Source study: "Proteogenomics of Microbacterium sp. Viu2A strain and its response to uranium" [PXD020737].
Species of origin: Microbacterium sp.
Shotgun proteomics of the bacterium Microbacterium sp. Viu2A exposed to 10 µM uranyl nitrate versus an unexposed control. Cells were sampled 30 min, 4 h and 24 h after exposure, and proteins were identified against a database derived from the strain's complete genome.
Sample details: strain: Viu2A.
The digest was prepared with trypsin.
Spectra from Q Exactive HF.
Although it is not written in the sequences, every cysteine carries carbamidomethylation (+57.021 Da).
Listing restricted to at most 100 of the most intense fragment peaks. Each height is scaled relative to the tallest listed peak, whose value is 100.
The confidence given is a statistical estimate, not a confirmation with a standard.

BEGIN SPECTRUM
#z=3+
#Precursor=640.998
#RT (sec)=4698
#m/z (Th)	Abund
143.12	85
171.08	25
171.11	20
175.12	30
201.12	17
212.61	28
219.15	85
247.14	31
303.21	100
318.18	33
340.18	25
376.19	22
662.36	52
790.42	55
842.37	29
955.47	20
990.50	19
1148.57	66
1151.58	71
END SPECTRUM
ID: GLFVEVQGTAEGAPFDKR, 90%
Modifications: none | Elemental formula: C86H133N23O27 | Observed mass: 1919.972 Da
Peak identities:
m/z 143.12: a2+
m/z 171.11: b2+
m/z 175.12: y1+
m/z 219.15: int. FV-CO
m/z 247.14: int. FV
m/z 303.21: y2+
m/z 318.18: b3+
m/z 376.19: int. FVE
m/z 662.36: y5+
m/z 790.42: y7+
m/z 990.50: y9+
m/z 1148.57: y11+